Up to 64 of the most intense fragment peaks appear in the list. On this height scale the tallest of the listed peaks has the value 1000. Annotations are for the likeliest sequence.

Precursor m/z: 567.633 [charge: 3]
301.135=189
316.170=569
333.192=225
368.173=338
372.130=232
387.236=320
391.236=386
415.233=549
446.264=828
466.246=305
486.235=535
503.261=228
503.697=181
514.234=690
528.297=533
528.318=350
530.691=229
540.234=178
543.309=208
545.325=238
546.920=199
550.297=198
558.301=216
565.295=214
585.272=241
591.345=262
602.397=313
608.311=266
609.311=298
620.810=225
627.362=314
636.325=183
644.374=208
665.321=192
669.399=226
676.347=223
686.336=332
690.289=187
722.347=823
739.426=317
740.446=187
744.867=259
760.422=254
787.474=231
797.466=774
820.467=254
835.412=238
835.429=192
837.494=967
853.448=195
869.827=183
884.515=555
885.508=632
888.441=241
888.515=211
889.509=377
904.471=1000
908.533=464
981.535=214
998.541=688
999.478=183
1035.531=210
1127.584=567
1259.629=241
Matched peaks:
ion	m/z
internal VHM	368.173
y3	391.236
y4	528.297
y11-H2O^2	620.810
y5	627.362
y6	740.446
y7	797.466
y9	998.541
y10	1127.584
Assignment: TIVEMENSGLVHMLK
Conf.: 90%
Intensity explained: 18%
Order not shown by the fragments: T1-M5, N7-S8, M13-K15

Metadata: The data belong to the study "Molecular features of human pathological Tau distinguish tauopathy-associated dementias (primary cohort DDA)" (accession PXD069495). The analysed material came from Homo sapiens. Conditions of this sample: material: cerebral cortex; clinical group: chronic traumatic encephalopathy; extract: sarkosyl-insoluble fraction. Digestion: trypsin. Measurements were performed with timsTOF Pro as the instrument.